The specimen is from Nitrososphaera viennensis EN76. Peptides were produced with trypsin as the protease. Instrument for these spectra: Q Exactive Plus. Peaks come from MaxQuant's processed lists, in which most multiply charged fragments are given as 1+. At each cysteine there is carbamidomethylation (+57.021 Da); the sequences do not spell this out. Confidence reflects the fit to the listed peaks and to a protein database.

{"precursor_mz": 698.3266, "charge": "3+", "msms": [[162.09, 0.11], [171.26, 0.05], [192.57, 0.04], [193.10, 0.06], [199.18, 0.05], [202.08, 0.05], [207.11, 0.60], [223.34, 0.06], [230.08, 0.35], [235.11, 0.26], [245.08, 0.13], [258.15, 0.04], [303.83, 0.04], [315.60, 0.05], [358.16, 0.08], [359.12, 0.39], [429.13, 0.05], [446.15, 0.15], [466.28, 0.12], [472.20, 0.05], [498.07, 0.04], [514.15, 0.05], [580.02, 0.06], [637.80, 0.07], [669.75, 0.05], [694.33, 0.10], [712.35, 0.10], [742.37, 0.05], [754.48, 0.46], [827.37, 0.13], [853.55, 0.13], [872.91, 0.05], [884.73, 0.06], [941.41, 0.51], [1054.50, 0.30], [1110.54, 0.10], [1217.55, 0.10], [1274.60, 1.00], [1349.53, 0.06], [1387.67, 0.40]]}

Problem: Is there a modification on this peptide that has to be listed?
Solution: No, none to report.

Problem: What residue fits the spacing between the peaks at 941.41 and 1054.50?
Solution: Here the gap is 113.09, a match for leucine or isoleucine (L/I) with its residue mass of 113.08.

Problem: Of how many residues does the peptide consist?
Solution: Residues: 17.

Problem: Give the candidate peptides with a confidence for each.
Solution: FSNDEILGYLNDMDRYK - very strong, 99%

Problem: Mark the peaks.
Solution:
1274.60	y10
207.11	a2
941.41	y7
1387.67	y11
359.12	int NDE
230.08	int ND
1054.50	y8
235.11	b2
446.15	int SNDE
827.37	y6
245.08	int DE
466.28	y3
694.33	y11^2+
712.35	y5
1217.55	y9
358.16	int DEI
637.80	y10^2+
742.37	y12-17^2+
872.91	y14^2+
202.08	int SN
472.20	int NDEI

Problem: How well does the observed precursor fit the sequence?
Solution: With a calculated m/z of 698.3263, the error comes to +0.4 ppm.

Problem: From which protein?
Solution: Uncharacterized protein (NVIE_012480, A0A060HPL3), residues 26 to 42.

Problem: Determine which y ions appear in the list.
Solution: y3, y5, y6, y7, y8, y9, y10, y11 and y14.